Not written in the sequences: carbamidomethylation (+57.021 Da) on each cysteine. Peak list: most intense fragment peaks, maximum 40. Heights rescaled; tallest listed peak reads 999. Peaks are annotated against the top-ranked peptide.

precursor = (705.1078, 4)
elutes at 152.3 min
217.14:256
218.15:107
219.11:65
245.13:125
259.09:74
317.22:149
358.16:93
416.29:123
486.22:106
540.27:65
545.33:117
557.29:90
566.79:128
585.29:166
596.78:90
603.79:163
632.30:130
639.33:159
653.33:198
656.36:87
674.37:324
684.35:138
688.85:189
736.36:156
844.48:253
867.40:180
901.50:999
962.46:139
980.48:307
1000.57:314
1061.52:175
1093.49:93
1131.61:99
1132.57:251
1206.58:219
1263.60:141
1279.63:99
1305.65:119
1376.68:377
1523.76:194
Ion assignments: 217.14: a2; 218.15: y2; 219.11: internal AF; 245.13: b2; 259.09: internal EE; 317.22: y3; 358.16: internal ELD; 416.29: y4; 545.33: y5; 603.79: b11++; 639.33: y12-NH3++; 653.33: b12++; 656.36: y6-H2O; 674.37: y6; 688.85: b13++; 844.48: y8; 867.40: b8; 901.50: y9; 980.48: b9; 1000.57: y10; 1131.61: y11; 1206.58: b11; 1305.65: b12; 1376.68: b13; 1523.76: b14
Likeliest peptide: IMAGELDHLPEVAFYMVGGIEEVVAK
Estimated confidence: almost certain
Next best: none close
Modified residues: none | Elemental formula: C128H201N29O38S2 | Monoisotopic mass: 2816.4129 Da | Bond coverage: 16 of 25 | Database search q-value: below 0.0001 | Protein: ATP synthase subunit beta (MEDL_31158, A0A8S3S6H1) | Protein positions: 472-497 | Protein's organism: Mytilus edulis

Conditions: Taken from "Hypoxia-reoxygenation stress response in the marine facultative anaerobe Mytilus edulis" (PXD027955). The sample is from Mytilus edulis. Conditions of this sample: material: digestive gland mitochondria; extract: phosphoprotein enrichment; treatment: hypoxia-reoxygenation (10 min anoxia, 15 min reoxygenation). Digestion of the proteins employed trypsin. Instrument = Q Exactive.